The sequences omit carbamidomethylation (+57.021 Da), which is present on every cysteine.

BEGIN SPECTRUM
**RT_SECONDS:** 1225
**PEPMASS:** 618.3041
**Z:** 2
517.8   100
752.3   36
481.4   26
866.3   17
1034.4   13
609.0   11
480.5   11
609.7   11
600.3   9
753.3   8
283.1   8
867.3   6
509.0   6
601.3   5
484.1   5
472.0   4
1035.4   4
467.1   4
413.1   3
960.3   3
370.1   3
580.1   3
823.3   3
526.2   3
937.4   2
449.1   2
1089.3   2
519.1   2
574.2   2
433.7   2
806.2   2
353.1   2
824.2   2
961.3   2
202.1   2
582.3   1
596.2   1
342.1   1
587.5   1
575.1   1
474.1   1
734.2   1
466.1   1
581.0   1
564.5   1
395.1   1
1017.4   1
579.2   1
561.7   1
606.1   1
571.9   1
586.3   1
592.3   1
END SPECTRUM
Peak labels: y3 at 413.1 | y4 at 526.2 | y6 at 752.3 | y7 at 866.3 | y8 at 937.4 | y9 at 1034.4 | y9²⁺ at 517.8 | b4 at 370.1 | b5 at 484.1 | b8 at 823.3 | b9 at 960.3 | b9²⁺ at 480.5 | b5-NH3 at 467.1 | precursor-H2O²⁺ at 609.0 | y6 M+1 at 753.3 | b8 M+1 at 824.2 | y7 M+1 at 867.3 | b9 M+1 at 961.3 | y9 M+1 at 1035.4
Likeliest peptide: SNPANPEIHEK 99%
Molecular formula: C52H82N16O19
Error: -0.5 ppm
Backbone bonds with an ion: 7 of 10
Protein: Cysteine synthase A (cysK, P0ABK6)
Position in protein: 145-155
Protein's organism: Escherichia coli
Measured neutral mass: 1234.594 Da

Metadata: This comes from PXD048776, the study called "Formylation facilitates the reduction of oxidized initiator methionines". Sample: Escherichia coli. The study asks how formylation or acetylation of initiator methionines affects their oxidation and their enzymatic reduction by methionine sulfoxide reductases. These two runs appear to be in vitro assays of a formylated MobB N-terminal substrate reduced by MsrA or by MsrB. Conditions of this sample: method: C18 nanoLC, Orbitrap Fusion Lumos, positive mode, DDA CID. The sample was digested using trypsin. MS/MS fragmentation: CID. The fragment scans are low resolution (about ±0.5 m/z).